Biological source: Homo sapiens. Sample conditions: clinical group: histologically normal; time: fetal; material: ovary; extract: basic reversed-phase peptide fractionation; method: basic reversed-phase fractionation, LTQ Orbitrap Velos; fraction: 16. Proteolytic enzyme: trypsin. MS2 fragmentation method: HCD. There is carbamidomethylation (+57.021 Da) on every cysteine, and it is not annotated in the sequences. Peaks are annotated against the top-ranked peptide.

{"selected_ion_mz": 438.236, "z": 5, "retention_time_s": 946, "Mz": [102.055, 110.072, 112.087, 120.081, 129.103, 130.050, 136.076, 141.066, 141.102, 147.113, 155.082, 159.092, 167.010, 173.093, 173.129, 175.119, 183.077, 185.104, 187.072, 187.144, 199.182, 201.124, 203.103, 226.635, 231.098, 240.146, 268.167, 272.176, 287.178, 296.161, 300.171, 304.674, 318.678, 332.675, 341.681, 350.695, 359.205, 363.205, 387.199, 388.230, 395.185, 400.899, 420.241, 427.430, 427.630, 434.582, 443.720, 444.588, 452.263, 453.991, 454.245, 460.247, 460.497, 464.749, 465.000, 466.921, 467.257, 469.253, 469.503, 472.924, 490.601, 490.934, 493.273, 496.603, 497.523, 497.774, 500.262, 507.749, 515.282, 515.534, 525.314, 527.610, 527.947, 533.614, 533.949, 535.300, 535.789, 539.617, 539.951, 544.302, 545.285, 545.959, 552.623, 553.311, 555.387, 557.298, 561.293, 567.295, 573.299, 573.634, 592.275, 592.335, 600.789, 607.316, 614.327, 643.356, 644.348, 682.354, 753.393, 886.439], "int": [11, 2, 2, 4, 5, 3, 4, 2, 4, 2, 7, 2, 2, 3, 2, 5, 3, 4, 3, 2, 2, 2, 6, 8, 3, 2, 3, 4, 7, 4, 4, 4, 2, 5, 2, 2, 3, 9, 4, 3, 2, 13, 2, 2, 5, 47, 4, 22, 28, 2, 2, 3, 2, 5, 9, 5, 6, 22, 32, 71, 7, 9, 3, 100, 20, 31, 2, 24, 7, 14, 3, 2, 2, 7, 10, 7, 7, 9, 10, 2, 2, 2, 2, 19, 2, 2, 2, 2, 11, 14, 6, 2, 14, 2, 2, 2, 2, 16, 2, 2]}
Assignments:
175.12	y1 +R
287.18	y4++ +RLE
544.30	y9++
363.21	y9+++
400.90	y10+++ +I
434.58	y11+++ +T
472.92	y12+++ +D
496.60	y13+++ +A
539.62	y14+++ +E
573.30	y15+++ +T
443.72	b8++
535.30	y9-H2O++
535.79	y9-NH3++
592.34	y10-NH3++
183.08	b2-H2O
296.16	b3-H2O
452.26	b4-H2O
226.64	b4-H2O++
553.31	b5-H2O
682.35	b6-H2O
341.68	b6-H2O++
753.39	b7-H2O
102.06	a1
173.09	a2
173.13	int. IS-CO
187.07	int. AD
201.12	int. IS
203.10	int. TE-CO
231.10	int. TE
387.20	int. RTE
112.09	imm R-NH3
539.95	y14+++ isotope
573.63	y15+++ isotope
Call: EALRTEADTISGRVDRLER (confidence 99%)
Molecular formula: C89H155N31O33 | Calculated mass: 2186.1404 Da | Share of listed intensity explained: 53% | Backbone bonds with an ion: 9 of 18 | Precursor neutral mass: 2186.144 Da